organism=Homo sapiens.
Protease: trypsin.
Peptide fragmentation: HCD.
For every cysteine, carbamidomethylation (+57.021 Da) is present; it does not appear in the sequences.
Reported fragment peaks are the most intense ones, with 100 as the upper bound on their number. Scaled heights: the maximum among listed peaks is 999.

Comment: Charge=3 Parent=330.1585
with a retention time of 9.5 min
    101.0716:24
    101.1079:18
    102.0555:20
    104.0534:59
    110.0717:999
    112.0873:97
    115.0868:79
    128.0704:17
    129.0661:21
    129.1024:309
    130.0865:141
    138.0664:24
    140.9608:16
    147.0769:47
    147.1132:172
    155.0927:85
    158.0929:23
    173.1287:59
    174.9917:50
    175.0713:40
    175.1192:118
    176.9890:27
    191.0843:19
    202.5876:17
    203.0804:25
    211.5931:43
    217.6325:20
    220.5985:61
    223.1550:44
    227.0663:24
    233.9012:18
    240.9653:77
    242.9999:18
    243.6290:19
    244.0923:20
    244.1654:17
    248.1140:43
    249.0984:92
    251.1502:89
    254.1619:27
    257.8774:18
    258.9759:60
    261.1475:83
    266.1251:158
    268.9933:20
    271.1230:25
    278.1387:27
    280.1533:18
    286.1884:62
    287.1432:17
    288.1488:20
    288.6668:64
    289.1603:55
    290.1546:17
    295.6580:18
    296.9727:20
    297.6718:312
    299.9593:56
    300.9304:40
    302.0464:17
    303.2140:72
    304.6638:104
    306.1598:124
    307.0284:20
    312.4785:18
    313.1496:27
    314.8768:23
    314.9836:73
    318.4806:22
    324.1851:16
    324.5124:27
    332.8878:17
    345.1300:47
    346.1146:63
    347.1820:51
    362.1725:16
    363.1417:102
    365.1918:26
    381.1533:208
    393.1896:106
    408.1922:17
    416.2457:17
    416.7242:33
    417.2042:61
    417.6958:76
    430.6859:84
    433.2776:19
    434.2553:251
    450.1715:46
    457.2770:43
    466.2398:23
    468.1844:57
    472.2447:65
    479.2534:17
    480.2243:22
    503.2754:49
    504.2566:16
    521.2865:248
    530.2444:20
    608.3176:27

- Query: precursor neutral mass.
  First m/z − 1.00728, then × 3: 987.454 Da.

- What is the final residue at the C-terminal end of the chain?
  K (lysine).

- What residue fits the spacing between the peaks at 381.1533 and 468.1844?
  The spacing of 87.0311 matches serine (S), whose residue mass is 87.0320.

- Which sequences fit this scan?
  1. HQDSSMRK (99%)

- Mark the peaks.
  {"immonium H": 110.07, "y1-H2O": 129.10, "y3": 434.26, "y4": 521.29, "b3": 381.15, "y1": 147.11, "b2": 266.13, "y1-NH3": 130.09, "y5^2": 304.66, "b3-H2O": 363.14, "immonium R-NH3": 112.09, "b2-NH3": 249.10, "y4^2": 261.15, "y7-NH3^2": 417.70, "y2": 303.21, "y2-NH3": 286.19, "y7-H2O^2": 417.20, "immonium M": 104.05, "b4": 468.18, "y4-H2O": 503.28, "internal-SS-CO": 147.08, "b4-H2O": 450.17, "b2-H2O": 248.11, "internal-SS": 175.07, "y5": 608.32, "immonium Q": 101.07, "internal-QD": 244.09, "y3^2": 217.63, "internal-MR": 288.15, "y5-H2O^2": 295.66, "immonium K": 101.11, "y3-H2O": 416.25, "y6^2": 362.17, "y4-NH3": 504.26}

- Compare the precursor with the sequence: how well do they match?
  The calculated value is m/z 330.1591, and the resulting error is -2.0 ppm.

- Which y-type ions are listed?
  y1, y2, y3, y4, y5 and y6.

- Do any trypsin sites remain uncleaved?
  1, after R7.

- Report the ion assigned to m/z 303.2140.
  For m/z 303.2140, the assignment is y2: the last 2 residues (RK), charge 1+.